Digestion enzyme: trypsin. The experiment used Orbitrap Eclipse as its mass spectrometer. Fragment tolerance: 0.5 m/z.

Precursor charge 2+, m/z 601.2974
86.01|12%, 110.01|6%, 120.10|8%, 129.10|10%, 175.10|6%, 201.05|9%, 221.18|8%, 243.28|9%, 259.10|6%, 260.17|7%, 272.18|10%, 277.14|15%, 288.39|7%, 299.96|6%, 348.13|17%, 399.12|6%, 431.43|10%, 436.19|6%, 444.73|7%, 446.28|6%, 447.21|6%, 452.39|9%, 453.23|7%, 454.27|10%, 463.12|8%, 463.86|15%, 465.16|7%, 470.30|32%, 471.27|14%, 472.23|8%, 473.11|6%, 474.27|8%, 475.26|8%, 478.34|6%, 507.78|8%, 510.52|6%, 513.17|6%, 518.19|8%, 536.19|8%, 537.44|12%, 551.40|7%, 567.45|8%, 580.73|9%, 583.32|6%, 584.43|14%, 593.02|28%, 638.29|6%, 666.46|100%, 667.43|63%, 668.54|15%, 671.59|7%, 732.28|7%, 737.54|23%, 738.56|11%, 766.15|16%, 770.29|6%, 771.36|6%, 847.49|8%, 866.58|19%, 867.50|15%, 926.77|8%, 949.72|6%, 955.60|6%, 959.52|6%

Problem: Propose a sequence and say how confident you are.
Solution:
* TSM[Oxidation]EAPVPTPR (confidence 99%)

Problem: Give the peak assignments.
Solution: y1+ (175.10), y2+ (272.18), b4-H2O+ (447.21), y4-H2O+ (452.39), b4+ (465.16), y4+ (470.30), b5-H2O+ (518.19), b5+ (536.19), y5-H2O+ (551.40), y6+ (666.46), b7+ (732.28), y7+ (737.54), y7+ isotope (738.56), y8+ (866.58)

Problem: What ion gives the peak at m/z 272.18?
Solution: The ion at m/z 272.18 is y2+, corresponding to the last 2 residues (PR), charge 1+.